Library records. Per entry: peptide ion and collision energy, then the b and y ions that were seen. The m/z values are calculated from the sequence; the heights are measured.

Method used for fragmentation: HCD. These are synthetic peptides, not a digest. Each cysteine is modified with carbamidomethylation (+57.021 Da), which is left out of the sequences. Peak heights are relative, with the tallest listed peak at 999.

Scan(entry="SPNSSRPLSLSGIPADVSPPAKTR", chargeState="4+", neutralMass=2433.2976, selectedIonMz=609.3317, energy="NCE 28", msms={175.119: (15, "y1"), 185.092: (122, "b2"), 276.167: (7, "y2"), 286.679: (37, "y5^2"), 299.135: (12, "b3"), 315.154: (15, "b6^2"), 335.206: (453, "y6^2"), 378.722: (138, "y7^2"), 380.212: (226, "y11^3"), 386.167: (27, "b4"), 404.262: (10, "y3"), 420.222: (27, "b8^2"), 428.256: (68, "y8^2"), 463.738: (51, "b9^2"), 475.299: (18, "y4"), 485.769: (56, "y9^2"), 520.280: (57, "b10^2"), 521.288: (52, "y10^2"), 563.796: (48, "b11^2"), 569.814: (999, "y11^2"), 570.325: (595, "y17^3"), 572.352: (221, "y5"), 592.307: (185, "b12^2"), 602.676: (4, "y18^3"), 626.356: (39, "y12^2"), 629.300: (37, "b6"), 648.849: (224, "b13^2"), 654.709: (9, "y19^3"), 654.867: (84, "y13^2"), 669.404: (546, "y6"), 683.720: (56, "y20^3"), 697.375: (9, "b14^2"), 698.383: (138, "y14^2"), 712.731: (91, "y21^3"), 732.894: (13, "b15^2"), 750.745: (165, "y22^3"), 754.069: (4, "b23^3"), 754.925: (18, "y15^2"), 756.436: (273, "y7"), 790.407: (121, "b16^2"), 798.441: (23, "y16^2"), 839.437: (24, "b8"), 839.942: (21, "b17^2"), 855.505: (41, "y8"), 883.458: (17, "b18^2"), 903.510: (5, "y18^2"), 926.469: (50, "b9"), 970.532: (50, "y9"), 1039.553: (29, "b10"), 1041.569: (24, "y10"), 1126.585: (8, "b11"), 1138.621: (86, "y11"), 1183.607: (116, "b12"), 1296.691: (135, "b13")})

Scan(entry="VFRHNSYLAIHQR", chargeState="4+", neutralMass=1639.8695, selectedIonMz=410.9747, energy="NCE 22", msms={175.119: (61, "y1"), 202.126: (14, "b3^2"), 220.622: (209, "y3^2"), 247.144: (21, "b2"), 270.656: (113, "b4^2"), 277.164: (57, "y4^2"), 303.178: (210, "y2"), 312.682: (71, "y5^2"), 327.677: (138, "b5^2"), 367.865: (25, "y9^3"), 369.224: (122, "y6^2"), 371.193: (152, "b6^2"), 413.551: (29, "y10^3"), 440.236: (370, "y3"), 446.907: (29, "b11^3"), 450.756: (160, "y7^2"), 452.725: (97, "b7^2"), 465.585: (337, "y11^3"), 489.593: (21, "b12^3"), 494.272: (347, "y8^2"), 509.267: (286, "b8^2"), 514.608: (999, "y12^3"), 540.304: (143, "b4"), 544.785: (379, "b9^2"), 551.294: (192, "y9^2"), 553.320: (135, "y4"), 601.327: (37, "b10^2"), 619.823: (21, "y10^2"), 624.358: (181, "y5"), 737.442: (69, "y6"), 1088.564: (22, "b9")})

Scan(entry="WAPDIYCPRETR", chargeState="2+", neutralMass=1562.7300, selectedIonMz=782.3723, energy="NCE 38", msms={175.119: (259, "y1"), 258.124: (145, "b2"), 276.167: (597, "y2"), 405.209: (59, "y3"), 409.701: (28, "y6^2"), 491.232: (65, "y7^2"), 547.774: (999, "y8^2"), 583.287: (50, "b5"), 605.288: (70, "y9^2"), 653.814: (764, "y10^2"), 658.363: (72, "y5"), 689.333: (230, "y11^2"), 746.351: (22, "b6"), 818.394: (38, "y6"), 981.457: (45, "y7"), 1094.541: (45, "y8"), 1159.535: (29, "b9"), 1209.568: (28, "y9"), 1288.578: (60, "b10"), 1306.621: (122, "y10"), 1377.658: (25, "y11")})

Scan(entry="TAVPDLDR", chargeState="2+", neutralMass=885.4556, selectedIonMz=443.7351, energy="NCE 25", msms={173.092: (475, "b2"), 175.119: (26, "y1"), 272.160: (133, "b3"), 308.158: (288, "y5^2"), 357.693: (129, "y6^2"), 403.230: (59, "y3"), 518.257: (30, "y4"), 615.310: (999, "y5"), 714.378: (129, "y6"), 785.415: (17, "y7")})